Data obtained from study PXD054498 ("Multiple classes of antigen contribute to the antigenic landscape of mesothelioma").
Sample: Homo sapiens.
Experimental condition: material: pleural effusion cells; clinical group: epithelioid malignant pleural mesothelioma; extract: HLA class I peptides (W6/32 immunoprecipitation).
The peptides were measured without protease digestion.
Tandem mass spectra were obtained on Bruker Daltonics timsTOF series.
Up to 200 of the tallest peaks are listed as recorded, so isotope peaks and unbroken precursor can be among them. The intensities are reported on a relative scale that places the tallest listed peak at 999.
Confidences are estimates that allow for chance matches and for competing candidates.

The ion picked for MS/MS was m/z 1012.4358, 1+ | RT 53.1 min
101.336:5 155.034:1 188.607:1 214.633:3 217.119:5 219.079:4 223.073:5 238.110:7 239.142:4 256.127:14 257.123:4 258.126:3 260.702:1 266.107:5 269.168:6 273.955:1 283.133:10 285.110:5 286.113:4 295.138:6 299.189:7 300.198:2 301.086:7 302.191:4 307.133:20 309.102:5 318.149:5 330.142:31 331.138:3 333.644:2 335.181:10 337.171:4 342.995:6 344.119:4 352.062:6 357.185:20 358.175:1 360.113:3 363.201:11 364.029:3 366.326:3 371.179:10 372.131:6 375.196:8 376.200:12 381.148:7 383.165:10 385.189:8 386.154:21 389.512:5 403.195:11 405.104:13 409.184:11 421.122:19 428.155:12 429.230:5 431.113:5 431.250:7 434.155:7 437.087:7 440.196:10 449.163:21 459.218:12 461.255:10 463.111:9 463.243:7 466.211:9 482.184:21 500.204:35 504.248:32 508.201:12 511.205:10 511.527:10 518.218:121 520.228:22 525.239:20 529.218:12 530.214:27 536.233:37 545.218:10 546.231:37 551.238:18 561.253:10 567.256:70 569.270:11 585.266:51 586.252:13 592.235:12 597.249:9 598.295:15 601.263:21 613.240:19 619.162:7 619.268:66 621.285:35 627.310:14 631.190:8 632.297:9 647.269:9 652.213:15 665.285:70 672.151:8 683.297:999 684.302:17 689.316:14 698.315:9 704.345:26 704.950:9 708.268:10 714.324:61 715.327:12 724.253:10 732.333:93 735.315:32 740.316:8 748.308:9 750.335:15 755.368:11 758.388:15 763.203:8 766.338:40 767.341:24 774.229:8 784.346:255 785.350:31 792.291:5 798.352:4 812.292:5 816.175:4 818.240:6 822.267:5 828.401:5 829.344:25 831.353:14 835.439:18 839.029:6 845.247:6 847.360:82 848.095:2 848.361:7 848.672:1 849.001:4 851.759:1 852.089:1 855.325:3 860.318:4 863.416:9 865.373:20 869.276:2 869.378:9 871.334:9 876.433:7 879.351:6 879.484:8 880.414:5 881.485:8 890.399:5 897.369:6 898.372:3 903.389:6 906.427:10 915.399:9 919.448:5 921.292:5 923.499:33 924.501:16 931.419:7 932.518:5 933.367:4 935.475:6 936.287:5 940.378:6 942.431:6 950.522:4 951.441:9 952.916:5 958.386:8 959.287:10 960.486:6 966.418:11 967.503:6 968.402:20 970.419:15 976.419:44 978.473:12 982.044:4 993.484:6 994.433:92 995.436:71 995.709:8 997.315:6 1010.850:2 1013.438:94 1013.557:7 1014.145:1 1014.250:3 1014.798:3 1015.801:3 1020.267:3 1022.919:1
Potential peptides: {"PMTPGTFDF": 0.99}
PTMs: none | Monoisotopic mass: 1011.4372 Da | Precursor mass error: -8.5 ppm | Protein match: GRB2-associated-binding protein 1 (GAB1, Q13480) | Location: 474-482
Peak assignments: 256.127 [int. TPG], 330.142 [b(3)], 403.195 [int. PGTF], 409.184 [b(4)-H2O], 466.211 [b(5)-H2O], 518.218 [int. PGTFD], 567.256 [b(6)-H2O], 585.266 [b(6)], 586.252 [y(5)], 665.285 [y(6)-H2O], 683.297 [y(6)], 684.302 [y(6) iso1], 704.345 [a(7)], 714.324 [b(7)-H2O], 715.327 [b(7)-H2O iso1], 732.333 [b(7)], 766.338 [y(7)-H2O], 767.341 [y(7)-H2O iso1], 784.346 [y(7)], 785.350 [y(7) iso1], 829.344 [b(8)-H2O], 847.360 [b(8)], 848.361 [b(8) iso1], 897.369 [y(8)-H2O], 898.372 [y(8)-H2O iso1], 994.433 [precursor-H2O], 995.436 [precursor-H2O iso1]